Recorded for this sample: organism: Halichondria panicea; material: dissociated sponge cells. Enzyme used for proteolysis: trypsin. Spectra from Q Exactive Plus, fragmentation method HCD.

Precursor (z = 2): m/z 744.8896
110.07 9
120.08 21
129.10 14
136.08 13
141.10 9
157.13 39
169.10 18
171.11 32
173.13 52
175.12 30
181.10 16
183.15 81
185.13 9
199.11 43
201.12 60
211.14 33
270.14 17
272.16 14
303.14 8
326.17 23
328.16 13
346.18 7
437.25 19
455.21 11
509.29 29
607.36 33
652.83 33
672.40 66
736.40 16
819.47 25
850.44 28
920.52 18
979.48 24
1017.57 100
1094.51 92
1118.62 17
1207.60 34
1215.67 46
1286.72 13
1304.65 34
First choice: AIPLDENEGVYIR
How sure: confident
PTMs: none
Calculated monoisotopic mass: 1487.7620 Da
Mass error: +1.8 ppm
Bond coverage: 8 of 12
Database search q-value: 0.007
Order not fixed by the main ion series: A1-I2, G9-I12
Fragment matches: 136.08 -> immonium Y | 157.13 -> a2+ | 175.12 -> y1+ | 185.13 -> b2+ | 326.17 -> internal PLD | 455.21 -> internal PLDE | 607.36 -> y5+ | 652.83 -> y11++ | 736.40 -> y6+ | 850.44 -> y7+ | 979.48 -> y8+ | 1094.51 -> y9+ | 1207.60 -> y10+ | 1304.65 -> y11+